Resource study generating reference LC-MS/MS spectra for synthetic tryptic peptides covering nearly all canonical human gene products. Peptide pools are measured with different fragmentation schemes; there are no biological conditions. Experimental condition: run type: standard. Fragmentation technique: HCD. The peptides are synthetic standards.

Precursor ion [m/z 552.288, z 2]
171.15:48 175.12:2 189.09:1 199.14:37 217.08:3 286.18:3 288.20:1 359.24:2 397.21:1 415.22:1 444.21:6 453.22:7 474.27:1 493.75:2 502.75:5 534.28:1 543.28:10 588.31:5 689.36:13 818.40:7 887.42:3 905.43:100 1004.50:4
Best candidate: VVSETNDAIR [firm, 99%]
Mods: none | Matched intensity: 100% | Observed mass: 1102.561 Da | Residues whose order the peaks leave open: none
Peak annotations: 175.12 (y1) | 288.20 (y2) | 359.24 (y3) | 474.27 (y4) | 588.31 (y5) | 689.36 (y6) | 818.40 (y7) | 905.43 (y8) | 453.22 (y8++) | 1004.50 (y9) | 502.75 (y9++) | 199.14 (b2) | 286.18 (b3) | 415.22 (b4) | 887.42 (y8-H2O) | 444.21 (y8-H2O++) | 493.75 (y9-H2O++) | 397.21 (b4-H2O) | 171.15 (a2) | 543.28 (precursor-H2O++) | 189.09 (int SE-CO) | 217.08 (int SE)